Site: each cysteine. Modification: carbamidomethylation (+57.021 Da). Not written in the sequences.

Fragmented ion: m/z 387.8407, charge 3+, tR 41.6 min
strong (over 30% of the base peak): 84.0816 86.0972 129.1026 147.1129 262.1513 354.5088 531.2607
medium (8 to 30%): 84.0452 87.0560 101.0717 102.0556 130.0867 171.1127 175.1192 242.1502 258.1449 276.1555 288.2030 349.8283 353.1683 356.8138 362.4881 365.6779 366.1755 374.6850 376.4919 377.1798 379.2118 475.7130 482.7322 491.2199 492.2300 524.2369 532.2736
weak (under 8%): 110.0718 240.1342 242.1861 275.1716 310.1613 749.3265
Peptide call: NPSDEKNDSR
Probability: 90%
PTMs: none | Mass error: -4.7 ppm | Share of listed intensity explained: 35% | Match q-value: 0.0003
Peaks accounted for: 84.0452 [immonium E-H2O], 84.0816 [immonium K-NH3], 87.0560 [a1], 102.0556 [immonium E], 175.1192 [y1], 262.1513 [y2], 310.1613 [y5++], 349.8283 [y9+++], 365.6779 [y6-H2O++], 366.1755 [y6-NH3++], 374.6850 [y6++], 377.1798 [y3], 475.7130 [y8++], 491.2199 [y4], 524.2369 [y9++]

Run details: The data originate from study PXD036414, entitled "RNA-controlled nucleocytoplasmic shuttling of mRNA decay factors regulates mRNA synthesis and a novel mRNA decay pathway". The sample was obtained from Saccharomyces cerevisiae. Recorded for this sample: treatment: anti-FLAG pull-down (bait Xrn1-FLAG); extract: SDS-PAGE in-gel tryptic digest. Proteins were subjected to digestion with trypsin. These are HCD spectra acquired on Q Exactive.